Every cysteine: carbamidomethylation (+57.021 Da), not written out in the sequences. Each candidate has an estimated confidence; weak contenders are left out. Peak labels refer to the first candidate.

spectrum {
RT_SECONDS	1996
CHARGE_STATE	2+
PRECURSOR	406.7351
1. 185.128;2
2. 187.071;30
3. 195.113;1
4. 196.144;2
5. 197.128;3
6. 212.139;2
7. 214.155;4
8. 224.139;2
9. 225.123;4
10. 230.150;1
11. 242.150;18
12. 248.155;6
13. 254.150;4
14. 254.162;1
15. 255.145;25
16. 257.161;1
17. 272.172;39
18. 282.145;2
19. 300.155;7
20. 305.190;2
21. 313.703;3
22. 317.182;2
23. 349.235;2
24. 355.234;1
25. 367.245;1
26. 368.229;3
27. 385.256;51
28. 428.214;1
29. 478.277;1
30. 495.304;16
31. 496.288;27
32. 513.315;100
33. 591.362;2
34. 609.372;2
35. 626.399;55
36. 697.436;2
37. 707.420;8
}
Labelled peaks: 185.13 internal AL, 187.07 b2, 214.16 internal LQ-CO, 242.15 internal LQ, 254.16 y2-H2O, 255.15 y2-NH3, 257.16 y4^2+, 272.17 y2, 282.15 b3-H2O, 300.16 b3, 305.19 y5-NH3^2+, 313.70 y5^2+, 355.23 internal LQI, 367.25 y3-H2O, 368.23 y3-NH3, 385.26 y3, 428.21 b4, 495.30 y4-H2O, 496.29 y4-NH3, 513.32 y4, 609.37 y5-NH3, 626.40 y5, 697.44 y6
Potential peptides:
1. DALQIPR: 0.99
Mods: none
Formula: C35H61N11O11
Precursor mass error: +0.5 ppm
Intensity explained: 91%
Bond coverage: 5 of 6
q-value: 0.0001
Source protein: Mitochondrial respiratory chain complexes assembly protein rca1-like protein (CTHT_0029080, G0S820)
Precursor neutral mass: 811.456 Da
Order not shown by the fragments: P6-R7

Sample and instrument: Organism of origin: Thermochaetoides thermophila. Sample conditions: material: purified mitochondrial complex I. The digest was prepared with trypsin. MS/MS on Orbitrap Fusion Lumos, fragmentation by HCD.